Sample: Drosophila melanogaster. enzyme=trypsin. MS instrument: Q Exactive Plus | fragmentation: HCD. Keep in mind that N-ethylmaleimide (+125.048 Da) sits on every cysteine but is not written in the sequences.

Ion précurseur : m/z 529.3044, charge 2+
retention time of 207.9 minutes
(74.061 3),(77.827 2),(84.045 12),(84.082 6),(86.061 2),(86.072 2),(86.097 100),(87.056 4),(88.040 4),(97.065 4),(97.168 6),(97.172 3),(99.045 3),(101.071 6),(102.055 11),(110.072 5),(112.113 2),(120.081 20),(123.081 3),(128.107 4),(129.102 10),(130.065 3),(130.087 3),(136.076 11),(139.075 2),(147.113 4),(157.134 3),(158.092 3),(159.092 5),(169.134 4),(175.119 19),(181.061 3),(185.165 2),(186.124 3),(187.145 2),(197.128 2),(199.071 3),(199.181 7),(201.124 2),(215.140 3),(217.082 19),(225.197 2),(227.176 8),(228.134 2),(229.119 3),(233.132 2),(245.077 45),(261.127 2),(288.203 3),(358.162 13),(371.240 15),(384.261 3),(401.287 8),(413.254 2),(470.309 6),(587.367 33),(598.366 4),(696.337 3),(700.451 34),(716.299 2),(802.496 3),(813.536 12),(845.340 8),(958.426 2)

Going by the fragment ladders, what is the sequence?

Neutral precursor mass: 1056.594 Da, from m/z 529.3044 at charge 2+.

The y ladder begins at 19.018 (water plus a proton) and is read from the C-terminus:
y1 175.119: +156.101 = R
y2 288.203: +113.084 = L/I
y3 401.287: +113.084 = L/I
y4 587.367: +186.080 = W
y5 700.451: +113.084 = L/I
y6 813.536: +113.085 = L/I
What is left from the last y ion to MH+: 244.07 = a gap that could be D + E

We read the b series from the N-terminus, starting from a proton (1.007):
b2 245.077: +244.070 = a gap that could be D + E, or M(+15.99) + P
b3 358.162: +113.085 = L/I

These steps get as far as <gap 244.070>LLWLLR, leaving the gaps open. Leu and Ile weigh the same, so both are written L.

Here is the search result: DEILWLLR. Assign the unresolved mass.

244.070: DE, 244.070 by calculation
Total: 1056.597 Da calculated, 1056.594 Da from the precursor.

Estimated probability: 99%
Peak labels: y(1) +R 175.119 | y(2) +L 288.203 | y(3) +L 401.287 | y(4) +W 587.367 | y(5) +L 700.451 | y(6) +I 813.536 | b(2) +DE 245.077 | b(3) +I 358.162 | y(1)-NH3 158.092 | y(3)-NH3 384.261 | a(1) 88.040 | a(2) 217.082 | int(IL-CO) 199.181 | int(IL) 227.176 | int(ILW) 413.254 | immonium E-H2O 84.045 | immonium L/I 86.097 | immonium E 102.055 | immonium W 159.092